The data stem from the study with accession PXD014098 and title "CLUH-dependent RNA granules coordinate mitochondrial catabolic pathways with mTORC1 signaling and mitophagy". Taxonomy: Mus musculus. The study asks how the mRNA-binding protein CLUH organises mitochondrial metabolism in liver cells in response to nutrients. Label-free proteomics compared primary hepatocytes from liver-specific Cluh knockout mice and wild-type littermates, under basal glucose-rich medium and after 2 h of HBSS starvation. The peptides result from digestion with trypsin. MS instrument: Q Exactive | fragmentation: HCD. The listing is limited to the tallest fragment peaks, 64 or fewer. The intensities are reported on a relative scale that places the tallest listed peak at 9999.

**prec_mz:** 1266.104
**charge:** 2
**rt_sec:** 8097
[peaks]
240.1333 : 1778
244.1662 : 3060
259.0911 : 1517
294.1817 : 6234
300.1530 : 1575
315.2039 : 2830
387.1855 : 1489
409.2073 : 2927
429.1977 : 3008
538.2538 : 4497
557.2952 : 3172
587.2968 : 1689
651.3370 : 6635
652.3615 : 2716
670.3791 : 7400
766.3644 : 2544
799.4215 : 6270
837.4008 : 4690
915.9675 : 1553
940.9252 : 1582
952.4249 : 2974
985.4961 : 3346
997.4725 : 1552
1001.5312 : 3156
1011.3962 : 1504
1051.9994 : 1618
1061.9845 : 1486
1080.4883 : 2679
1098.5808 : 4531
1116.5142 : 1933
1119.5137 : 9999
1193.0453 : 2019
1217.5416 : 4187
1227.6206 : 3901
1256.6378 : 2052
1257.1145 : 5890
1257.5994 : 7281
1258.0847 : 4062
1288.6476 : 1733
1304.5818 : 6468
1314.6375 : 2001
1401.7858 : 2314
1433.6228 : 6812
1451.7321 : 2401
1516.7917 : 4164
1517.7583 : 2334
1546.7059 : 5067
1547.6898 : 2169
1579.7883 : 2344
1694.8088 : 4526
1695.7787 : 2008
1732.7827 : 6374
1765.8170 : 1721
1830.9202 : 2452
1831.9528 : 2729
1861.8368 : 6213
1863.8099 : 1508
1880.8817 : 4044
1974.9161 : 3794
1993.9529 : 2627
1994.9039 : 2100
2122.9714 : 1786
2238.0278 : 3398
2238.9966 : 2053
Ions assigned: EE internal 259.0911; y2 294.1817; b3 300.1530; EEK internal 387.1855; y3 409.2073; b4 429.1977; y4 538.2538; b5 557.2952; y5 651.3370; b6-H2O 652.3615; b6 670.3791; y6 766.3644; b7 799.4215; y7 837.4008; b16++ 940.9252; y8 952.4249; b8 985.4961; b17++ 997.4725; y17++ 1051.9994; b18++ 1061.9845; y9 1080.4883; b9 1098.5808; y18++ 1116.5142; b19++ 1119.5137; b20++ 1193.0453; y10 1217.5416; b10 1227.6206; precursor-H2O++ 1257.1145; precursor-NH3++ 1257.5994; y11 1304.5818; b11 1314.6375; y12 1433.6228; b12 1451.7321; y13 1546.7059; b13 1579.7883; b14 1694.8088; y14 1732.7827; b15 1765.8170; y15 1861.8368; b16-NH3 1863.8099; b16 1880.8817; y16 1974.9161; b17 1993.9529; b18 2122.9714; b19 2238.0278
Candidate: AVEEKIEWLESHQDADIEDFK - 0.99
Formula: C112H167N27O40 | Bonds covered: 18 of 20 | Organism: Mus musculus | Order not fixed by the main ion series: A1-E3